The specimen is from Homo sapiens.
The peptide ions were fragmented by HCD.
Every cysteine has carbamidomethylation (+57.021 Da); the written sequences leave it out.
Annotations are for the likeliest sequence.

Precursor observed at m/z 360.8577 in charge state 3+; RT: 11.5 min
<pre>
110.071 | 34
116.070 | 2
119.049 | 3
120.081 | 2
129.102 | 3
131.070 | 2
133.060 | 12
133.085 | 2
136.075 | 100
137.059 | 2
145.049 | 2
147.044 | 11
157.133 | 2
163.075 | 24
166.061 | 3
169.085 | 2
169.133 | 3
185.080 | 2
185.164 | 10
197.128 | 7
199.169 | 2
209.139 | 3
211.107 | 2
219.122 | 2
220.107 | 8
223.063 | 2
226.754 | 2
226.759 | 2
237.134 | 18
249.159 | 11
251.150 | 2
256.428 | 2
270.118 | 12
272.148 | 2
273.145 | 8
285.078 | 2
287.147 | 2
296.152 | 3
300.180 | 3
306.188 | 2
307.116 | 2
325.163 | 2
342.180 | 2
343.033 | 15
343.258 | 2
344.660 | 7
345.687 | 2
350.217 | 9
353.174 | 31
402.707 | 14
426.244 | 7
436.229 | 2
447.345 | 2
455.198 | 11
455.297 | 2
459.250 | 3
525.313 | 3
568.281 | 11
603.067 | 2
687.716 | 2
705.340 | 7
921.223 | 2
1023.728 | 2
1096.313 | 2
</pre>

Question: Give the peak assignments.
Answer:
ion	m/z
Imm-H	110.071
y(1)	133.060
Imm-Y	136.075
int VH-CO	209.139
int VH	237.134
a(2)	249.159
int HL	251.150
y(2)	270.118
y(6)-NH3²⁺	344.660
int IVH	350.217
y(6)²⁺	353.174
y(7)²⁺	402.707
int HLGQ	436.229
y(4)	455.198
y(8)²⁺	459.250
y(5)	568.281
y(6)	705.340

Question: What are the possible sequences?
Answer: YIVHLGQHN
Conf.: 99%

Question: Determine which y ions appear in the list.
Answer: y1, y2, y4, y5, y6, y7 and y8.

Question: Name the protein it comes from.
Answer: Kallikrein-11 (KLK11, Q9UBX7), residues 100 to 108.